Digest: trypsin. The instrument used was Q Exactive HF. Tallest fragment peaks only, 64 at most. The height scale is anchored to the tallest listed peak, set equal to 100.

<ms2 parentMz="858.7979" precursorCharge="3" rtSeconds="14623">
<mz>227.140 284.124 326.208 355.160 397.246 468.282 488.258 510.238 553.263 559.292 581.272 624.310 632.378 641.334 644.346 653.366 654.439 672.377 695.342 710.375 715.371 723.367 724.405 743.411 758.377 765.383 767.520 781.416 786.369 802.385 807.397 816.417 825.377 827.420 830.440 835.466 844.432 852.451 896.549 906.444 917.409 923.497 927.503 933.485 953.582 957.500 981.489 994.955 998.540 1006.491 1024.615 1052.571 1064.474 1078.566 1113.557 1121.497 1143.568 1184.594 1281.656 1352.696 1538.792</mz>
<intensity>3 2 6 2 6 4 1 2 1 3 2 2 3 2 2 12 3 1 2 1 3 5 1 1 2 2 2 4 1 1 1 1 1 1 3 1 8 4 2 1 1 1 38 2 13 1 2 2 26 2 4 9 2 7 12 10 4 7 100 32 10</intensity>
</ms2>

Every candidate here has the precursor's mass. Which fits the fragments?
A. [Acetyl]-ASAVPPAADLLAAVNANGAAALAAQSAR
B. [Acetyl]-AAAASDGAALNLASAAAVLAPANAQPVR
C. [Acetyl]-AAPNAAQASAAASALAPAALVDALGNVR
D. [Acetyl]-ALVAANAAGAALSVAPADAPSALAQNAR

D

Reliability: 0.99
What each peak is: 227.140 b2, 284.124 int PAD, 326.208 b3, 355.160 int APAD, 397.246 b4, 468.282 b5, 488.258 y4, 559.292 y5, 641.334 y13^2, 653.366 b7, 672.377 y6, 724.405 b8, 743.411 y7, 781.416 b9, 830.440 y8, 852.451 b10, 923.497 b11, 927.503 y9, 998.540 y10, 1113.557 y11, 1184.594 y12, 1281.656 y13, 1352.696 y14, 1538.792 y16